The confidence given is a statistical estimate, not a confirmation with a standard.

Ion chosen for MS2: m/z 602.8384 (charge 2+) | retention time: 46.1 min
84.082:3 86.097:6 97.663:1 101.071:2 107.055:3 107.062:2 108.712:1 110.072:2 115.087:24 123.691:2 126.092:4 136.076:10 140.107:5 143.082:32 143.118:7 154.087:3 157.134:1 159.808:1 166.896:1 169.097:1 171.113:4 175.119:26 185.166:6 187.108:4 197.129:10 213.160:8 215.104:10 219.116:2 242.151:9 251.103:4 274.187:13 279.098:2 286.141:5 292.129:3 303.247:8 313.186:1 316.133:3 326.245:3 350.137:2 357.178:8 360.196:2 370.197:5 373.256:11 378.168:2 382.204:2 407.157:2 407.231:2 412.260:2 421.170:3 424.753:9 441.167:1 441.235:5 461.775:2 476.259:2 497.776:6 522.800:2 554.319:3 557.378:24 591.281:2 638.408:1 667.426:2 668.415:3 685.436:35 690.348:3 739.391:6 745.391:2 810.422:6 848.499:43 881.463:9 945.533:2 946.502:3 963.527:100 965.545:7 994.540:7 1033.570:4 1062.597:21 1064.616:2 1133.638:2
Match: AAVDYQK(+56.03)VVR
ID confidence: probable, 90%
Elemental formula: C54H89N15O16 | Precursor mass error: +0.9 ppm | Bond coverage: 9 of 9 | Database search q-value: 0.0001 | Source protein: S-adenosylmethionine synthase isoform type-2 (MAT2A, P31153) | Residues: 75-84 | Protein's organism: Homo sapiens | Precursor neutral mass: 1203.662 Da
Peak labels:
m/z 175.119: y1
m/z 274.187: y2
m/z 373.256: y3
m/z 557.378: y4
m/z 685.436: y5
m/z 848.499: y6
m/z 424.753: y6++
m/z 963.527: y7
m/z 1062.597: y8
m/z 1133.638: y9
m/z 143.082: b2
m/z 242.151: b3
m/z 357.178: b4
m/z 668.415: y5-NH3
m/z 946.502: y7-NH3
m/z 522.800: y8-H2O++
m/z 115.087: a2
m/z 143.118: internal AV-CO
m/z 171.113: internal AV
m/z 187.108: internal VD-CO
m/z 215.104: internal VD
m/z 251.103: internal DY-CO
m/z 279.098: internal DY
m/z 286.141: internal AVD
m/z 292.129: internal YQ
m/z 313.186: internal QK(+56.03)
m/z 378.168: internal VDY
m/z 407.157: internal DYQ
m/z 591.281: internal DYQK(+56.03)
m/z 101.071: Imm-Q
m/z 136.076: Imm-Y

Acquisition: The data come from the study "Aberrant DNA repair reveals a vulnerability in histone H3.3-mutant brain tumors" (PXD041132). Sample species: Homo sapiens. Experimental condition: strain: U2OS; material: cells (histone gel bands from total extract). enzyme=trypsin. Instrument: Q Exactive HF; fragmentation: HCD.